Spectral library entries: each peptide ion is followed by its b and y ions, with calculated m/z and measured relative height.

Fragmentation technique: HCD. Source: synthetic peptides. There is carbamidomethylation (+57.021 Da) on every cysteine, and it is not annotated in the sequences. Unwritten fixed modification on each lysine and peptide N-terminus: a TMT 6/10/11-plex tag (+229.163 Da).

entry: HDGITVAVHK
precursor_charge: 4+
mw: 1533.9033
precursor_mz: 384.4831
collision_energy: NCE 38
moz: [184.1182, 241.6317, 257.1710, 270.1424, 306.7052, 326.6844, 342.2237, 367.2291, 376.2757, 377.2083, 391.7579, 426.7425, 442.2818, 482.2561, 513.3347, 539.2775, 612.4031, 652.3616, 683.4402, 753.4092, 782.5086, 852.4777]
i: [31, 34, 97, 39, 11, 5, 12, 42, 100, 11, 4, 1, 3, 28, 63, 43, 10, 8, 11, 6, 1, 1]
ann: ["b1²⁺", "b2²⁺", "y2²⁺", "b3²⁺", "y3²⁺", "b4²⁺", "y4²⁺", "b1", "y1", "b5²⁺", "y5²⁺", "b6²⁺", "y6²⁺", "b2", "y2", "b3", "y3", "b4", "y4", "b5", "y5", "b6"]

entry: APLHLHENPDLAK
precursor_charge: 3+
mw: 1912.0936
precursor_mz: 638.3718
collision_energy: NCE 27
moz: [301.2073, 324.7052, 376.2757, 381.2472, 386.7419, 443.7634, 447.3128, 449.7767, 511.3441, 514.2980, 560.3969, 571.3194, 576.8141, 619.8458, 633.3562, 648.4031, 675.4238, 677.3593, 701.8857, 733.9013, 761.4871, 769.4199, 772.4766, 806.9540, 886.5195, 898.5460, 1015.5621, 1027.5886, 1141.6316, 1152.6211]
i: [8, 14, 15, 7, 7, 2, 16, 34, 8, 61, 23, 100, 33, 7, 25, 26, 8, 26, 3, 10, 36, 4, 73, 9, 33, 3, 22, 2, 3, 4]
ann: ["b1", "b4²⁺", "y1", "b5²⁺", "y5²⁺", "y6²⁺", "y2", "b6²⁺", "b3", "b7²⁺", "y3", "b8²⁺", "y8²⁺", "b9²⁺", "y9²⁺", "b4", "y4", "b10²⁺", "y10²⁺", "b11²⁺", "b5", "b12²⁺", "y5", "y12²⁺", "y6", "b6", "y7", "b7", "b8", "y8"]

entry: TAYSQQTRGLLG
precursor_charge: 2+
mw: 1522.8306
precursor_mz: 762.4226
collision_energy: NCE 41
moz: [189.1234, 302.2074, 331.2179, 402.2550, 515.3300, 565.3184, 583.3118, 611.8225, 616.3777, 652.3503, 668.3646, 724.9066, 744.4363, 780.4089, 872.4948, 908.4675, 959.5269, 1009.5152, 1122.5902, 1193.6273]
i: [18, 3, 68, 75, 18, 100, 17, 9, 18, 72, 9, 5, 15, 67, 15, 45, 45, 21, 34, 53]
ann: ["y2", "y3", "b1", "b2", "y5", "b3", "b8²⁺", "b9²⁺", "y6", "b4", "b10²⁺", "b11²⁺", "y7", "b5", "y8", "b6", "y9", "b7", "y10", "y11"]

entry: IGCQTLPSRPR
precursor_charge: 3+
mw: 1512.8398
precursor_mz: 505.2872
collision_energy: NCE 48
moz: [175.1190, 258.1561, 272.1717, 306.6824, 343.2543, 363.2245, 400.2757, 428.2728, 515.3049, 557.7929, 560.3064, 586.3036, 612.3576, 670.3713, 688.3650, 725.4417, 789.4127, 826.4894]
i: [39, 1, 52, 23, 49, 5, 100, 3, 6, 2, 85, 4, 44, 4, 40, 4, 9, 3]
ann: ["y1", "y4²⁺", "y2", "y5²⁺", "b1", "y6²⁺", "b2", "y3", "y4", "y9²⁺", "b3", "y10²⁺", "y5", "b10²⁺", "b4", "y6", "b5", "y7"]